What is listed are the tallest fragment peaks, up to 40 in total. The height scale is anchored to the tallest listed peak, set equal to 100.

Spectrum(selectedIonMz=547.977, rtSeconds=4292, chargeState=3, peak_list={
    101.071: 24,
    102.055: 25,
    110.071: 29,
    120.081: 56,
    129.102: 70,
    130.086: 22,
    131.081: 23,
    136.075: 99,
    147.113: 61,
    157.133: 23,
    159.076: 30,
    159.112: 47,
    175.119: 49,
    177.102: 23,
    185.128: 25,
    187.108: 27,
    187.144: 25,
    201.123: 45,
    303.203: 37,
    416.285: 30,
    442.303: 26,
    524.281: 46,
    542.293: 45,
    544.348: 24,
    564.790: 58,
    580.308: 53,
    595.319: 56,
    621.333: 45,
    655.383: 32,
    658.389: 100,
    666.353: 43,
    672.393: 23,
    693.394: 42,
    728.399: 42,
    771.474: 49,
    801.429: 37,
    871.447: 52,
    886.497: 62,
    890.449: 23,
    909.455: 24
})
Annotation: y1 147.113, y3 303.203, y4 416.285, y5 544.348, y6 658.389, y7 771.474, y8 886.497, b5 542.293, b6 655.383, b8 871.447, y1-H2O 129.102, y1-NH3 130.086, b5-H2O 524.281, Q immonium 101.071, E immonium 102.055
Best hit: INKGEITDLNQLGVK 99%
Elemental formula: C71H124N20O24
Matched intensity: 41%
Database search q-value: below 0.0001
Precursor neutral mass: 1640.909 Da
Order taken from the database: I1-E5, G13-V14

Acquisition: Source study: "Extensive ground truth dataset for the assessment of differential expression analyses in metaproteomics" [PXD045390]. The proteins underwent trypsin digestion. The instrument was Orbitrap Exploris 480, and the fragmentation method was HCD.